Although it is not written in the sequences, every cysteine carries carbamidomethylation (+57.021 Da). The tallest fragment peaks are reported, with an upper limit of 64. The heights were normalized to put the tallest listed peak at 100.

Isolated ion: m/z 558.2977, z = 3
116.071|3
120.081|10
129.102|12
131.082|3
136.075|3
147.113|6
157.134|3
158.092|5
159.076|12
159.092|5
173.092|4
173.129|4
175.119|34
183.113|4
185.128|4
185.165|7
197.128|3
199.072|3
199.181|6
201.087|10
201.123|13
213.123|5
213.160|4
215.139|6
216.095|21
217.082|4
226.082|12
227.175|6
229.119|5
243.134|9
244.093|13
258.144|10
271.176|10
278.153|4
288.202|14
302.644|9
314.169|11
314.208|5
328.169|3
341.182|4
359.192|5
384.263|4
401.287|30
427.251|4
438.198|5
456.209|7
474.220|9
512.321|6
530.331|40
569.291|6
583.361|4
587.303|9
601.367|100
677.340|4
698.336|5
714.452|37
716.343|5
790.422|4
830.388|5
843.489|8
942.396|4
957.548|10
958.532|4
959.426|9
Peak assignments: 601.367 [y5], 530.331 [y4], 714.452 [y6], 175.119 [y1], 401.287 [y3], 288.202 [y2], 201.123 [VT internal], 244.093 [EN internal], 159.076 [b2], 226.082 [EN-H2O internal], 314.169 [ELA internal], 201.087 [AE internal], 258.144 [b3], 957.548 [y8], 271.176 [y2-NH3], 959.426 [b9], 587.303 [b6], 474.220 [b5], 243.134 [LE internal], 843.489 [y7], 456.209 [b5-H2O], 569.291 [b6-H2O], 512.321 [y4-H2O], 215.139 [LE-CO internal], 199.181 [LI-CO internal], 227.175 [LI internal], 359.192 [b4], 716.343 [b7], 830.388 [b8], 229.119 [DL internal], 158.092 [y1-NH3], 698.336 [b7-H2O], 341.182 [b4-H2O], 173.129 [VT-CO internal], 173.092 [AE-CO internal], 217.082 [TD internal], 185.128 [LA internal], 384.263 [y3-NH3], 942.396 [b9-NH3], 583.361 [y5-H2O], 183.113 [VT-H2O internal], 199.072 [TD-H2O internal], 131.082 [a2], 157.134 [LA-CO internal]
Best hit: TGVTDLENELAELIR (prob. 99%)
Mods: none | Calculated monoisotopic mass: 1671.8679 Da | Mass error: +2.0 ppm | Explained intensity: 81% | Backbone bonds with an ion: 13 of 14 | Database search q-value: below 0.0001 | Order taken from the database: T1-G2

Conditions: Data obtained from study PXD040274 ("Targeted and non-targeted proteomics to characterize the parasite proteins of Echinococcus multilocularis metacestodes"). Sample from Echinococcus multilocularis. Recorded for this sample: material: metacestode vesicle tissue; method: nanoLC C18, Q Exactive, data-dependent label-free. Protein digestion was performed with trypsin. Fragmentation method: HCD.